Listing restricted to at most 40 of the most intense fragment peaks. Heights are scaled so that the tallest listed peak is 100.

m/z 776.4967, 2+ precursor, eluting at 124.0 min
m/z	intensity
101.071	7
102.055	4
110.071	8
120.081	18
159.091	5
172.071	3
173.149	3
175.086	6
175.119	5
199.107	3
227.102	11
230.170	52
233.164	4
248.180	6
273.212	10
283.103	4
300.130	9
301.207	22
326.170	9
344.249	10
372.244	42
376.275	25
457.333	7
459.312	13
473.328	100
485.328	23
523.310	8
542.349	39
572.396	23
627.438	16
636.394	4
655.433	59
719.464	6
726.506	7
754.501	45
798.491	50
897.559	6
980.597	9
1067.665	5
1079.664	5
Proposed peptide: [TMT6plex]-AAIGLVPEVPK[TMT6plex]
How sure: 0.99
Mods: a TMT 6/10/11-plex tag on the N-terminus and a TMT 6/10/11-plex tag on K11
Chemical formula: C67[13C]8H128N14[15N]2O18
Calculated monoisotopic mass: 1550.9802 Da
Precursor mass error: -0.8 ppm
Share of listed intensity explained: 84%
Cleavages seen: 9 of 10
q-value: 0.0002
Protein match: VPS35 endosomal protein-sorting factor-like (Vps35l, Q8BWQ6)
Location: 747-757
Species: Mus musculus
Matched peaks: 102.055 E immonium | 199.107 internal PE-28 | 227.102 internal PE | 230.170 intact tag | 273.212 a_1 | 301.207 b_1 | 326.170 internal VPE | 344.249 a_2 | 372.244 b_2 | 376.275 y_1 | 457.333 a_3 | 473.328 y_2 | 485.328 b_3 | 542.349 b_4 | 572.396 y_3 | 627.438 a_5 | 655.433 b_5 | 726.506 a_6 | 754.501 b_6 | 798.491 y_5 | 897.559 y_6 | 980.597 b_8 | 1067.665 y_8 | 1079.664 b_9

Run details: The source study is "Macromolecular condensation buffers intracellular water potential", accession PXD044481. The sample was sourced from Mus musculus. Conditions of this sample: material: primary lung fibroblasts; tmt channels: control, hypoosmotic, hyperosmotic, low temperature, high temperature (duplicates) mixed in one run. Digestion enzyme: trypsin. Fragment spectra were generated by HCD and measured on Q Exactive.